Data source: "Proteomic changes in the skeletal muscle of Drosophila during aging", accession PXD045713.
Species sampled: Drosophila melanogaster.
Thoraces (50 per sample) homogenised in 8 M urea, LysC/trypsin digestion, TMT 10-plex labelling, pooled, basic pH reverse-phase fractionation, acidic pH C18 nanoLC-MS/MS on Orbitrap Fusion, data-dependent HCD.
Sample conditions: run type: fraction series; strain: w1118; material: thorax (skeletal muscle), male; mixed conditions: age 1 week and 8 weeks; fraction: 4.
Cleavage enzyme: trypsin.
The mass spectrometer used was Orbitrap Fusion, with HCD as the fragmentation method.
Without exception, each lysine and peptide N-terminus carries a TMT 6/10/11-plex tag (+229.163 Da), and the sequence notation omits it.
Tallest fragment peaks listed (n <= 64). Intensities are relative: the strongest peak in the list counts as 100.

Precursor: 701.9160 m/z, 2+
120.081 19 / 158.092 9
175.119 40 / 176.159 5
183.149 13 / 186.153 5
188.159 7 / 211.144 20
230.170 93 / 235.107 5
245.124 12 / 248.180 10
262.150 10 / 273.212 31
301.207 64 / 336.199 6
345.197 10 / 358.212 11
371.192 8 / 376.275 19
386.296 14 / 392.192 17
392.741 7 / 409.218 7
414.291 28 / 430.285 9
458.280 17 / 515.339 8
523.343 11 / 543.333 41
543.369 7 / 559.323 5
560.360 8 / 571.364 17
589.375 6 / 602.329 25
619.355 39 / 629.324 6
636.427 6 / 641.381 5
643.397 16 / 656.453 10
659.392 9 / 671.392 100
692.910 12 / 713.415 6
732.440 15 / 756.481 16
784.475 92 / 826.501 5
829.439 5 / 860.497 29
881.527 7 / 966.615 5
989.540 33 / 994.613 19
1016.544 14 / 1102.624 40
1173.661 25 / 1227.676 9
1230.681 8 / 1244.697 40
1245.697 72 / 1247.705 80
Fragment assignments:
F immonium: 120.081
y1-17: 158.092
y1: 175.119
int(LP-28): 183.149
int(LP): 211.144
tag ion: 230.170
int(FS): 235.107
y2-17: 245.124
y2: 262.150
a1: 273.212
b1: 301.207
y6-17^2: 358.212
int(IEQ): 371.192
a2: 386.296
y3-17: 392.192
y3: 409.218
b2: 414.291
a3: 515.339
b3: 543.333
y5-17: 602.329
y5: 619.355
a4: 643.397
b4: 671.392
p-18^2: 692.910
y6: 732.440
a5: 756.481
b5: 784.475
y7: 860.497
b6: 881.527
a7: 966.615
y8: 989.540
b7: 994.613
y9: 1102.624
ID: AIEQLPLFSR
Estimated probability: 99%
Runners-up: none
Elemental formula: C62[13C]4H108N15[15N]O17 | Theoretical neutral mass: 1401.8183 Da | Bonds covered: 9 of 9 | Precursor neutral mass: 1401.817 Da | Residues whose order the peaks leave open: none